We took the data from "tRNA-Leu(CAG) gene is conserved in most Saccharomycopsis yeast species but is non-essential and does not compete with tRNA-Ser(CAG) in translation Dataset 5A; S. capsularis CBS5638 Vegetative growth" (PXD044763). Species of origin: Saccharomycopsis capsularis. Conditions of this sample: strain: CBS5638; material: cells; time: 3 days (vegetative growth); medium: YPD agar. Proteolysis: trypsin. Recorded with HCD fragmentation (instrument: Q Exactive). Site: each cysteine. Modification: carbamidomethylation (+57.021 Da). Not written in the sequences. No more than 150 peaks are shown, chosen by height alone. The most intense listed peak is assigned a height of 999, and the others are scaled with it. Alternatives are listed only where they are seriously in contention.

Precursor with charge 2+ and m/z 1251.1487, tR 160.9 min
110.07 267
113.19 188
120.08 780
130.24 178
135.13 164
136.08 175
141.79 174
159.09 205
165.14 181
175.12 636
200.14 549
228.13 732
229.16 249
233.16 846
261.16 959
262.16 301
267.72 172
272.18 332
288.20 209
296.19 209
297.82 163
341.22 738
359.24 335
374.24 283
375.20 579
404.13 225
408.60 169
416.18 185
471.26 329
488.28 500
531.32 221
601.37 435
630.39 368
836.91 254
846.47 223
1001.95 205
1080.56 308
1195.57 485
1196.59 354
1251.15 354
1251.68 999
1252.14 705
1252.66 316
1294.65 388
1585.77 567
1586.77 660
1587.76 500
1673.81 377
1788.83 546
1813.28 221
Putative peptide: FLINLIDSPGHVDFSSEVTAALR
Confidence: very strong, 99%
Modified residues: none
Molecular formula: C113H177N29O35
Bond coverage: 14 of 22
Source protein: Elongation factor 2 (DASC09_040460, A0AAV5QQ82)
Observed mass: 2500.283 Da
Interpreted peaks: y1+ at 175.12, y2+ at 288.20, y3+ at 359.24, y5+ at 531.32, y6+ at 630.39, y8+ at 846.47, y10+ at 1080.56, y12+ at 1294.65, y15+ at 1585.77, y16++ at 836.91, b2+ at 261.16, b3+ at 374.24, b4+ at 488.28, b5+ at 601.37, b4-NH3+ at 471.26, a2+ at 233.16, parent++ at 1251.15, int(IN-CO) at 200.14, int(IN) at 228.13, int(LIN) at 341.22, immonium H at 110.07, immonium F at 120.08, b2+ isotope at 262.16, y15+ isotope at 1586.77